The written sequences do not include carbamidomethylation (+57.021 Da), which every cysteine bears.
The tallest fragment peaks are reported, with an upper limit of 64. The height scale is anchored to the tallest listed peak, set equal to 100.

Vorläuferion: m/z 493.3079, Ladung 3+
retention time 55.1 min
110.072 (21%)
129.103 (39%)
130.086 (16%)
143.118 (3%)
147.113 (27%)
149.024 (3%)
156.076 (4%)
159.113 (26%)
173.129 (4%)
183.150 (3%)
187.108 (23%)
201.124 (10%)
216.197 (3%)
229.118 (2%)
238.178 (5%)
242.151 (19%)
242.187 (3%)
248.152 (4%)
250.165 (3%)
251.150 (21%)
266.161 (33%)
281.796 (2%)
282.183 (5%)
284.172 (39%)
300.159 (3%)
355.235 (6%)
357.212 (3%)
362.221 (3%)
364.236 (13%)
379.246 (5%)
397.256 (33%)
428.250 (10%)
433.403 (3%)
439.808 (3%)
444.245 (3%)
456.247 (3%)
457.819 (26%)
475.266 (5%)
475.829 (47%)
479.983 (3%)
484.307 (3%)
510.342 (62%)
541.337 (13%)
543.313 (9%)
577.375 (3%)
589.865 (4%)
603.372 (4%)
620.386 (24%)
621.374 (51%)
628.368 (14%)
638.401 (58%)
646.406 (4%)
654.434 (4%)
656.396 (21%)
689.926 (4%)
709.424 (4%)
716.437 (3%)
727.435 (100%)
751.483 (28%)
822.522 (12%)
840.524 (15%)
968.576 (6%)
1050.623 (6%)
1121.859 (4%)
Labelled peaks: 110.072 immonium H | 129.103 y(1)-H2O+ | 130.086 y(1)-NH3+ | 147.113 y(1)+ | 159.113 a(2)+ | 173.129 internal-SL-CO | 187.108 b(2)+ | 201.124 internal-SL | 229.118 internal-DL | 242.151 internal-LQ | 242.187 internal-LK | 251.150 internal-LH | 266.161 y(2)-H2O+ | 282.183 b(3)-H2O+ | 284.172 y(2)+ | 355.235 internal-LQL | 357.212 internal-LKD | 364.236 internal-LLH | 379.246 y(3)-H2O+ | 397.256 y(3)+ | 428.250 internal-KDLA | 444.245 internal-SLKD | 510.342 y(4)+ | 541.337 b(10)++ | 543.313 b(5)+ | 589.865 y(10)++ | 621.374 y(5)-NH3+ | 638.401 y(5)+ | 646.406 y(11)++ | 656.396 b(6)+ | 689.926 y(12)++ | 709.424 b(7)-H2O+ | 727.435 b(7)+ | 751.483 y(6)+ | 822.522 y(7)+ | 840.524 b(8)+ | 968.576 b(9)+ | 1050.623 y(9)+
Top candidate: VSLKDLALQLLHK
Assignment confidence: firm
Modified residues: none; Formula: C68H120N18O18; Monoisotopic mass: 1476.9028 Da; Error: -0.6 ppm; Share of listed intensity explained: 80%; Bond coverage: 12 of 12; Source protein: Apoptosis-enhancing nuclease (AEN, Q8WTP8); Protein's organism: Homo sapiens

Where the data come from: Organism of origin: Homo sapiens. The digest was prepared with trypsin. Spectra were acquired by HCD fragmentation.